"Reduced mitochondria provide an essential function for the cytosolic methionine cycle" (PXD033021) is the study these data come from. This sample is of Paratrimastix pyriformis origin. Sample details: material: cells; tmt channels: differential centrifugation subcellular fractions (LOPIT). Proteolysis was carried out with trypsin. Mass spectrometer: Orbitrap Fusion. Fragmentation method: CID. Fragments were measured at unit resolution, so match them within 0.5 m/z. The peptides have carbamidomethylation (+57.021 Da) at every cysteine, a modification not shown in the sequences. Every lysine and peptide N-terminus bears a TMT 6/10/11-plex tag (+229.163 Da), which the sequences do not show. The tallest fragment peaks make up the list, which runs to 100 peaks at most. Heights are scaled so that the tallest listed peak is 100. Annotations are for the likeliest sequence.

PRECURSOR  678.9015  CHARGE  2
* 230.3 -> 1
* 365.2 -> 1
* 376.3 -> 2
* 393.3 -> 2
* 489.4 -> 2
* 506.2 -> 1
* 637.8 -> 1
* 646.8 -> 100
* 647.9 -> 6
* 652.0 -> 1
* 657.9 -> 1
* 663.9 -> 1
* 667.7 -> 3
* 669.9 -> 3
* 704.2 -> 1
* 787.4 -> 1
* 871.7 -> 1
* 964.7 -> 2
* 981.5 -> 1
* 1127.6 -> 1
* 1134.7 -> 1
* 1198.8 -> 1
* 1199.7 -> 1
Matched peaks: 376.3: y1, 981.5: b6, 669.9: p-H2O^2
Likeliest peptide: YLM(+15.99)SQIK, probability 90%
PTMs: oxidation on M3
Formula: C56[13C]8H107N11[15N]2O16S
Theoretical neutral mass: 1355.7889 Da
Share of listed intensity explained: 5%
Bonds covered: 1 of 6
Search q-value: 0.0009
Source protein: Plant auxin-responsive GH3 (PAPYR_1798, A0ABQ8UVT7)
Protein's organism: Paratrimastix pyriformis
Neutral mass: 1355.788 Da
Residues the ladder does not order: Y1-I6